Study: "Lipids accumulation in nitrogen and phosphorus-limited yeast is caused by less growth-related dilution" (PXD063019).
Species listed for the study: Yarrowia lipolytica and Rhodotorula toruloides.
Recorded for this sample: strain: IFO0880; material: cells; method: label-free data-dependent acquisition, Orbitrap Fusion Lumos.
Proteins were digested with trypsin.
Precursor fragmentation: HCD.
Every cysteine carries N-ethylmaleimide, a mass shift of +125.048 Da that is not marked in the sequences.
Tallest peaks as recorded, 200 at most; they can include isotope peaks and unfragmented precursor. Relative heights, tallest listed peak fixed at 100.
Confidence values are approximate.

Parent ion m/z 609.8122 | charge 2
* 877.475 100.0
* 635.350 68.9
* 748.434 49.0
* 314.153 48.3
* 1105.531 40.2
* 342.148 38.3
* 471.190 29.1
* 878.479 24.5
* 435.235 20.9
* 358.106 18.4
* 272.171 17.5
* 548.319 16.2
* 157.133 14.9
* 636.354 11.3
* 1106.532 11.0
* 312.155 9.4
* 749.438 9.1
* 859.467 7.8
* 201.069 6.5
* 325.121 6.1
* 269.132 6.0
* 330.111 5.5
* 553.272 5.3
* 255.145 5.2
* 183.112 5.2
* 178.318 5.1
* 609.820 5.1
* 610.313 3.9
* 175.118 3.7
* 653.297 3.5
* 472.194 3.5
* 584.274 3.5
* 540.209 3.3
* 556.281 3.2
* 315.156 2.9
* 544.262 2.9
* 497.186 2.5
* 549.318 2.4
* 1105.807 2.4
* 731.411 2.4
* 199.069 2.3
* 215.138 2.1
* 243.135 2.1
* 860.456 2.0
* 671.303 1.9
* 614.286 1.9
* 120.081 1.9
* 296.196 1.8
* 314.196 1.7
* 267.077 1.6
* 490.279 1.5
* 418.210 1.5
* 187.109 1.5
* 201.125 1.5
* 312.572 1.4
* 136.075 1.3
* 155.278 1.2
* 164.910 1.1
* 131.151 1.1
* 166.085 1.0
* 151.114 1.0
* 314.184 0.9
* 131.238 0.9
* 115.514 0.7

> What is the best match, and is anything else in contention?
1) LCELSLYPR	99%

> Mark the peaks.
- immonium Y, 136.075
- y1, 175.118
- LS-H2O internal, 183.112
- LS internal, 201.125
- EL-CO internal, 215.138
- EL internal, 243.135
- y2-NH3, 255.145
- y2, 272.171
- a2, 314.153
- a2 isotope, 315.156
- CE-CO internal, 330.111
- b2, 342.148
- CE internal, 358.106
- y3-NH3, 418.210
- y3, 435.235
- b3, 471.190
- b3 isotope, 472.194
- y8-H2O++, 544.262
- y4, 548.319
- y4 isotope, 549.318
- y8++, 553.272
- a4, 556.281
- b4, 584.274
- y5, 635.350
- y5 isotope, 636.354
- b5-H2O, 653.297
- b5, 671.303
- y6-NH3, 731.411
- y6, 748.434
- y6 isotope, 749.438
- y7-H2O, 859.467
- y7-NH3, 860.456
- y7, 877.475
- y7 isotope, 878.479
- y8, 1105.531
- y8 isotope, 1106.532

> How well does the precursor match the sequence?
Calculated m/z 609.8130 implies an error of -1.3 ppm.